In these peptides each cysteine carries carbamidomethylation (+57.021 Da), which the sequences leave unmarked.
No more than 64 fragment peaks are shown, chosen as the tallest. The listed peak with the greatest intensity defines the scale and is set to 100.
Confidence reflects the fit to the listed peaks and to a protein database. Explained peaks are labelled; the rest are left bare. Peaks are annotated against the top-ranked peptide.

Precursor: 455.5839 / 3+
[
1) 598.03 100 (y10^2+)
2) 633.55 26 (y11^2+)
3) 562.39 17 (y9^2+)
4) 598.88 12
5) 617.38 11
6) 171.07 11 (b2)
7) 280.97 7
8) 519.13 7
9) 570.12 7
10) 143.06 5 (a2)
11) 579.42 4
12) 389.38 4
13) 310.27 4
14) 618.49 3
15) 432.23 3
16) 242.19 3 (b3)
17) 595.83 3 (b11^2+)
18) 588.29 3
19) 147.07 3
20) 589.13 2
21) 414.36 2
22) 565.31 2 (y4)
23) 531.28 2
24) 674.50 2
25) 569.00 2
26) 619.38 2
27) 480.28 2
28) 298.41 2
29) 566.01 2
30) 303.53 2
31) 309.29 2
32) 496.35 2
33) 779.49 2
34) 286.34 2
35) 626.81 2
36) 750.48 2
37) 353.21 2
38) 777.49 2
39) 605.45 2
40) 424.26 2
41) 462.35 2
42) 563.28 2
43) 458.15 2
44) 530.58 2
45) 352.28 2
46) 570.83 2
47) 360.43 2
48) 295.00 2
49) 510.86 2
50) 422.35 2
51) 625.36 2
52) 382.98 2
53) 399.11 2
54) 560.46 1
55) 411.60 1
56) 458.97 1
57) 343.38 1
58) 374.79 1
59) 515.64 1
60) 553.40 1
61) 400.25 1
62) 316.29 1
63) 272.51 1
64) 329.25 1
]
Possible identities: {"VAASIM(ox)NPYVKR": "high"}
Modifications: oxidation on M6 | Mass error: +1.2 ppm | Share of listed intensity explained: 54% | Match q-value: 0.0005 | Precursor neutral mass: 1363.730 Da | Residues the ladder does not order: S4-P8, Y9-K11

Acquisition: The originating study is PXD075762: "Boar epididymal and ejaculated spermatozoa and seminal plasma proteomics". The sample analysed here came from Sus scrofa domesticus. Recorded for this sample: strain: Pietrain; material: epididymal spermatozoa; health: mature fertile; fraction: gel band 14; extract: SDS extraction, SDS-PAGE in-gel tryptic digest. The enzyme used for digestion was trypsin. Recorded with CID fragmentation (instrument: LTQ Orbitrap Velos). The fragment scans are low resolution (about ±0.5 m/z).